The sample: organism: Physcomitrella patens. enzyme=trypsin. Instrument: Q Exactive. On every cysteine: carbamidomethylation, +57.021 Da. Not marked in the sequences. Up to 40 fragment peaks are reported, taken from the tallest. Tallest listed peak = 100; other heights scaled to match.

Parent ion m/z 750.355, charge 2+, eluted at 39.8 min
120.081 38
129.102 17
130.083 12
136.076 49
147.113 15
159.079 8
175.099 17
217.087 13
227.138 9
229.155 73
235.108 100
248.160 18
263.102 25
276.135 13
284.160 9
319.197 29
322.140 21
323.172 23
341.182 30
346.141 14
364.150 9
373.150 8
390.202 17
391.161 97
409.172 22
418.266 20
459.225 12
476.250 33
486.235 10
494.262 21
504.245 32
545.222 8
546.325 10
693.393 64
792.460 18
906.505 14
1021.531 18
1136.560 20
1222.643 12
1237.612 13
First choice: DFTDDNVFQVATK
Estimated probability: 99%
Modified residues: none
Formula: C66H98N16O24
Calculated mass: 1498.6940 Da
Matched intensity: 46%
Bond coverage: 11 of 12
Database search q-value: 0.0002
Measured neutral mass: 1498.695 Da
Order taken from the database: D1-F2
Labelled peaks:
| m/z | ion |
|---|---|
| 235.108 | a2 |
| 693.393 | y6 |
| 120.081 | F immonium |
| 319.197 | y3 |
| 263.102 | b2 |
| 418.266 | y4 |
| 1136.560 | y10 |
| 1021.531 | y9 |
| 248.160 | y2 |
| 792.460 | y7 |
| 129.102 | y1-H2O |
| 147.113 | y1 |
| 346.141 | b3-H2O |
| 906.505 | y8 |
| 1237.612 | y11 |
| 276.135 | int FQ |
| 546.325 | y5 |
| 364.150 | b3 |